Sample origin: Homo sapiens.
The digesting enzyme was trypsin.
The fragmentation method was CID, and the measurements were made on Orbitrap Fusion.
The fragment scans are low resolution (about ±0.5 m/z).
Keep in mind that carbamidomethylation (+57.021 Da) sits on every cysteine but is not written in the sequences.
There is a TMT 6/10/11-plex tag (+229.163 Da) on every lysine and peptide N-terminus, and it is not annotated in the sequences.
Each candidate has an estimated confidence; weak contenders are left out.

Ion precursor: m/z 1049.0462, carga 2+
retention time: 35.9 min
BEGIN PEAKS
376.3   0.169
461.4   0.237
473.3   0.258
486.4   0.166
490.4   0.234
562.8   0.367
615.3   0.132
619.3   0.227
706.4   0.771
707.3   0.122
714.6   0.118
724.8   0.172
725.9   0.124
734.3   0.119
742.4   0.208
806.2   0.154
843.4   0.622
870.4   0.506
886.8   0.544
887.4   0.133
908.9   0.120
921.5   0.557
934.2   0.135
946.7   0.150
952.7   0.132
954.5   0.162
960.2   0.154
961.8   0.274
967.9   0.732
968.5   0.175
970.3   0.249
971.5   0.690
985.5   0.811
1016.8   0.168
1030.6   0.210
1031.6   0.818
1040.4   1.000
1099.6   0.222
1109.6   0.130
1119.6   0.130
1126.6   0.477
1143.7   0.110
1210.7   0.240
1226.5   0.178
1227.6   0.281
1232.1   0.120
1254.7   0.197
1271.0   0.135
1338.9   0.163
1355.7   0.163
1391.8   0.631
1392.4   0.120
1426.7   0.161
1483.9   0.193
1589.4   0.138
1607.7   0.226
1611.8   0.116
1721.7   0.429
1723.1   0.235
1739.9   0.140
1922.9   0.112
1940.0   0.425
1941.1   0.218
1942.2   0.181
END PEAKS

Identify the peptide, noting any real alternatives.
QQQQQQQQHSENK
Assignment confidence: 0.99

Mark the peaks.
376.3 -> y1; 490.4 -> y2; 619.3 -> y3; 706.4 -> y4; 843.4 -> y5; 971.5 -> y6; 1099.6 -> y7; 1227.6 -> y8; 1355.7 -> y9; 1611.8 -> y11; 1739.9 -> y12; 742.4 -> b4; 870.4 -> b5; 1126.6 -> b7; 1254.7 -> b8; 1391.8 -> b9; 1607.7 -> b11; 1721.7 -> b12; 473.3 -> y2-NH3; 954.5 -> y6-NH3; 1210.7 -> y8-NH3; 1109.6 -> b7-NH3; 486.4 -> y6++ or b2; 1040.4 -> parent-H2O++; 707.3 -> y4 13C

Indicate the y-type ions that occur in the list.
y1, y2, y3, y4, y5, y6, y7, y8, y9, y11 and y12.

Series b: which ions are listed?
b4, b5, b7, b8, b9, b11 and b12.

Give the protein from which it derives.
ATP-dependent RNA helicase DHX29 (DHX29, Q7Z478), residues 501 to 513.